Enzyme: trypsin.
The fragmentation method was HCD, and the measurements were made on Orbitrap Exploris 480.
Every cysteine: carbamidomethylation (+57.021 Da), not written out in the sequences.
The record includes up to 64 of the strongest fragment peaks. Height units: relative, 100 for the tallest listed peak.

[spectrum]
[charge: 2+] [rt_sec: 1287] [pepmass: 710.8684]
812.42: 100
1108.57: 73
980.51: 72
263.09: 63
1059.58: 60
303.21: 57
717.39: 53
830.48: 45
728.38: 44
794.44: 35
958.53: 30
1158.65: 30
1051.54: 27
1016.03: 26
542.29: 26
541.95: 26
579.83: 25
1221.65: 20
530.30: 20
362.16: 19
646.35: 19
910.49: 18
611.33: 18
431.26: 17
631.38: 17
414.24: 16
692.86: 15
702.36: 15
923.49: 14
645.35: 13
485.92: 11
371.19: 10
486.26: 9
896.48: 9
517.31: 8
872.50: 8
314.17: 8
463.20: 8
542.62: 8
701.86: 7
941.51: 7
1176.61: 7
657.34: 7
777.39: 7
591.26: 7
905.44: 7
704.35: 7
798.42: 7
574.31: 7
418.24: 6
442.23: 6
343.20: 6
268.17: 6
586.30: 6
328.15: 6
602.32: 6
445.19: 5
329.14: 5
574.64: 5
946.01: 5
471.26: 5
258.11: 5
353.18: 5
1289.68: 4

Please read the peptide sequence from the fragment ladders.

Precursor at m/z 710.8684 and 2+, hence neutral mass 1419.722 Da.

Starting from water plus a proton (19.018), the y series reads from the C-terminus:
y2 303.21: +284.19 = a gap that may be K + R (this step gives no order)
y3 418.24: +115.03 = D
y4 517.31: +99.07 = V
y5 646.35: +129.04 = E
y6 717.39: +71.04 = A
y7 830.48: +113.09 = L/I
y8 958.53: +128.05 = Q
y9 1059.58: +101.05 = T
y10 1158.65: +99.07 = V
Subtracting the last y ion from MH+: 262.08 = a gap that may be D + F, or D + M(+15.99), or M + M (this step gives no order)

We read the b series from the N-terminus, starting from a proton (1.007):
b2 263.09: +262.08 = a gap that may be D + F, or M + M (this step gives no order)
b3 362.16: +99.07 = V
b4 463.20: +101.04 = T
b5 591.26: +128.06 = Q
b6 704.35: +113.09 = L/I

Sequence with mass gaps: <262.08>VTQLAEVD<284.19>. I and L are not distinguished.

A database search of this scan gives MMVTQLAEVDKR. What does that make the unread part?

262.08: MM, 262.081 by calculation
284.19: KR, 284.196 by calculation
Total: 1419.721 Da calculated, 1419.722 Da from the precursor.

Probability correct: 99%
Peaks accounted for: 263.09 is b2; 303.21 is y2; 343.20 is internal TQL; 362.16 is b3; 414.24 is internal TQLA; 418.24 is y3; 445.19 is b4-H2O; 463.20 is b4; 471.26 is y8-NH3++; 517.31 is y4; 530.30 is y9++; 579.83 is y10++; 591.26 is b5; 645.35 is y11++; 646.35 is y5; 701.86 is p-H2O++; 702.36 is p-NH3++; 704.35 is b6; 717.39 is y6; 830.48 is y7; 941.51 is y8-NH3; 958.53 is y8; 1059.58 is y9; 1158.65 is y10
Likely interfering peptide: AELGAGEYTVQVGK [z=2] - 314.17 is b3; 371.19 is b4; 431.26 is y4; 442.23 is b5; 631.38 is y6; 794.44 is y7; 923.49 is y8; 980.51 is y9; 1051.54 is y10; 1108.57 is y11; 1221.65 is y12